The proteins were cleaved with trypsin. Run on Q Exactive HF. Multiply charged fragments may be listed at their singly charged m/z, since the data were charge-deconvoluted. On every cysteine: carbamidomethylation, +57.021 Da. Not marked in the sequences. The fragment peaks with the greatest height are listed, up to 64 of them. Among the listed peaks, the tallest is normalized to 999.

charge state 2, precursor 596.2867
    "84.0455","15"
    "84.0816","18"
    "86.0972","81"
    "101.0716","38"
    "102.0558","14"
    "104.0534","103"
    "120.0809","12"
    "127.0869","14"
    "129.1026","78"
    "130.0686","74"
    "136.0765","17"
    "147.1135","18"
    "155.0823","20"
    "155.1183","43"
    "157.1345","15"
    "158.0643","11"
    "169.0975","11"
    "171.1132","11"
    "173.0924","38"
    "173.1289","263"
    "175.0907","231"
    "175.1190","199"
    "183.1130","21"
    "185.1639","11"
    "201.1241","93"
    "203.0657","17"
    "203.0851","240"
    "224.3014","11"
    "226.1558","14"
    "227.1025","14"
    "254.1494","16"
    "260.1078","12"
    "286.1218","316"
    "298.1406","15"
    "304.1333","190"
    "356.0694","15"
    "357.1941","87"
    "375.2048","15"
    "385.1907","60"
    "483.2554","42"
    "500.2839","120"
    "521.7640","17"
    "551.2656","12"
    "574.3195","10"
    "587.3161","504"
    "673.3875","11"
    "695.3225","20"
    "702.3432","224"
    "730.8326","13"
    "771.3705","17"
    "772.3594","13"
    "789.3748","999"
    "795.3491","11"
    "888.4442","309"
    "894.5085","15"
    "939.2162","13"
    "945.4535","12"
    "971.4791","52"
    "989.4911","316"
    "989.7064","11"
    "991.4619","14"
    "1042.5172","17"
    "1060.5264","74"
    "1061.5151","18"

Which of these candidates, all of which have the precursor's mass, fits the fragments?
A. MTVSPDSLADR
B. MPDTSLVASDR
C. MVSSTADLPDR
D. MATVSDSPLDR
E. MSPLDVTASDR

D: MATVSDSPLDR. Per candidate, the matched b and y ions number 2 for A, 2 for B, 3 for C, 10 for D and 2 for E.

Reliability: confident
Ion assignments: {"175.1190": "y1 +R", "500.2839": "y4 +PLD", "587.3161": "y5 +S", "702.3432": "y6 +D", "789.3748": "y7 +S", "888.4442": "y8 +V", "989.4911": "y9 +T", "1060.5264": "y10 +A", "203.0851": "b2 +MA", "304.1333": "b3 +T", "483.2554": "y4-NH3", "771.3705": "y7-H2O", "971.4791": "y9-H2O", "1042.5172": "y10-H2O", "521.7640": "y10-H2O²⁺", "286.1218": "b3-H2O", "385.1907": "b4-H2O", "175.0907": "a2", "155.0823": "int. AT-H2O", "173.0924": "int. AT", "173.1289": "int. TV-CO", "183.1130": "int. TV-H2O", "201.1241": "int. TV", "203.0657": "int. SD", "86.0972": "immonium L/I", "104.0534": "immonium M"}